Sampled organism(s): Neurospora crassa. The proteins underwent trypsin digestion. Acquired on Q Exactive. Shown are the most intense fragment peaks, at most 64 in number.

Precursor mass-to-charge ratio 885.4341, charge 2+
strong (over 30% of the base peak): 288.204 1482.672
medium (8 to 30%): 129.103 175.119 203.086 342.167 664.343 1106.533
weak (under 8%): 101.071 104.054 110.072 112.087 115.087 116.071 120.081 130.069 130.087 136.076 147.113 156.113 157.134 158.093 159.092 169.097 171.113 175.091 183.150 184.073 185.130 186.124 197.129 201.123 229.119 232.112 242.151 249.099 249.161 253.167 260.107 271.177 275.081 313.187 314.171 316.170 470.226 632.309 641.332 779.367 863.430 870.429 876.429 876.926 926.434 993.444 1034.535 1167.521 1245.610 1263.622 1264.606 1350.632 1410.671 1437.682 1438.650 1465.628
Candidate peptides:
- MAISSPTRFDFNDLR: 0.99
PTMs: none
Elemental formula: C77H120N22O24S
Precursor mass error: -1.7 ppm
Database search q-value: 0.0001
Protein match: Eukaryotic translation initiation factor 3 subunit M (NCU02813, Q7SEK1)
Residues: 217-231
Taxon: Neurospora crassa
Measured neutral mass: 1768.854 Da
Order not shown by the fragments: M1-A2, S4-R8, F11-D13
Annotation: {"104.05": "Imm-M", "112.09": "Imm-R-17", "120.08": "Imm-F", "157.13": "int. AI-28", "158.09": "y1-17", "175.09": "a2", "175.12": "y1", "185.13": "int. AI", "201.12": "int. IS", "203.09": "b2", "229.12": "int. DL", "271.18": "y2-17", "288.20": "y2", "316.17": "b3", "632.31": "y10-17(2+)", "664.34": "y5", "779.37": "y6", "876.43": "precursor-18(2+)", "876.93": "precursor-17(2+)", "926.43": "y7", "1106.53": "b10", "1263.62": "y10-17", "1437.68": "y12-17", "1482.67": "b13"}